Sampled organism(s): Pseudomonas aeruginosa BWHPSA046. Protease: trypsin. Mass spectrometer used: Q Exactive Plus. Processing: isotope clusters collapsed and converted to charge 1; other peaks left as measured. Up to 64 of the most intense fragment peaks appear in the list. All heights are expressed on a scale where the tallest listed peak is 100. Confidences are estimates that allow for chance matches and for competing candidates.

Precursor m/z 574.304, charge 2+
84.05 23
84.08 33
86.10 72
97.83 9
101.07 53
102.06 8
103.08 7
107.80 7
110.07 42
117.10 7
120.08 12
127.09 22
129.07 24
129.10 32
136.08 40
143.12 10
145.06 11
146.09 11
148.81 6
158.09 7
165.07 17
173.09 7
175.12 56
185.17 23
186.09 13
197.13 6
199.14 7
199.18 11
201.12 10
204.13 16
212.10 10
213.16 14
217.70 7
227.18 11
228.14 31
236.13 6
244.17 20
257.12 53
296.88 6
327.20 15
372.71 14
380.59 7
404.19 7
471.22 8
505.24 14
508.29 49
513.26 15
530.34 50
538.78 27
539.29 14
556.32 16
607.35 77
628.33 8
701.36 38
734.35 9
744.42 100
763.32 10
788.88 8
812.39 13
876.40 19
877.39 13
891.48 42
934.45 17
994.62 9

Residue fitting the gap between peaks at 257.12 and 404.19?
It works out to 147.07, which fits phenylalanine (F) (residue mass 147.07).

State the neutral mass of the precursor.
1146.593 Da, obtained as 2 × (m/z − 1.00728).

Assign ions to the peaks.
175.12 is y1 +R, 508.29 is y4 +YAV, 607.35 is y5 +V, 744.42 is y6 +H, 372.71 is y6++, 891.48 is y7 +F, 538.78 is y9++ +GQ, 129.07 is b2 +AG, 257.12 is b3 +Q, 404.19 is b4 +F, 158.09 is y1-NH3, 101.07 is a2, 186.09 is GQ internal, 84.05 is imm Q-NH3, 110.07 is imm H, 120.08 is imm F, 136.08 is imm Y

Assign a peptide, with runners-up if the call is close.
AGQFHVYAVR
Reliability: 0.99